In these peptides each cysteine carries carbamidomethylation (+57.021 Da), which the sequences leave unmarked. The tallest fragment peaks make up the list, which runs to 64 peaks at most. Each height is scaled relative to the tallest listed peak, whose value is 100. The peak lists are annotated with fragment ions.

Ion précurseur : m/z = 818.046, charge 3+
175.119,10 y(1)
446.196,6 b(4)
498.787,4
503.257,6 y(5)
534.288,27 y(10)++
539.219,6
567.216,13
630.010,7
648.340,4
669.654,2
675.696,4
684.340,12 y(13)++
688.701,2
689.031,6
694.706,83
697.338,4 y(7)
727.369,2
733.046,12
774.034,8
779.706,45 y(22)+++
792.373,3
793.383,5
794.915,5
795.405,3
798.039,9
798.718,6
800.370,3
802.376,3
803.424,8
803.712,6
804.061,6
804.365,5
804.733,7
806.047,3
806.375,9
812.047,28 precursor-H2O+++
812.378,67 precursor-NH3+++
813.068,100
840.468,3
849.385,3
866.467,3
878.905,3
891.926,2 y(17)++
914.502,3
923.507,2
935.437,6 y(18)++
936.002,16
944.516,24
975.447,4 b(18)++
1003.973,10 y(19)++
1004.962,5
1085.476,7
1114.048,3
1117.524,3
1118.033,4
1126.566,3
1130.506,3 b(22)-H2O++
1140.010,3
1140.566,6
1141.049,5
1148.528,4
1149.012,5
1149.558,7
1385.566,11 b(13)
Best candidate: DSSRHSASQEGQDTIRGHPGSSR
Chance of being right: 90%
Competing matches: none
Elemental formula: C95H154N38O39; Intensity explained: 35%; Backbone bonds with an ion: 9 of 22; Species: Homo sapiens; Measured neutral mass: 2451.116 Da

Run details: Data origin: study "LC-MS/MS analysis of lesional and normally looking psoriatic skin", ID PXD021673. The sample was taken from Homo sapiens. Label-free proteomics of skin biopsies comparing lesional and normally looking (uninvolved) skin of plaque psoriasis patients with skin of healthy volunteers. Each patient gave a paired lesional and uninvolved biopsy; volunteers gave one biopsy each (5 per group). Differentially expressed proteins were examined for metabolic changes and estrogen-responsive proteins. Conditions of this sample: material: healthy skin; clinical group: healthy volunteer. Digestion protease: trypsin. The fragmentation method was HCD, and the measurements were made on Q Exactive.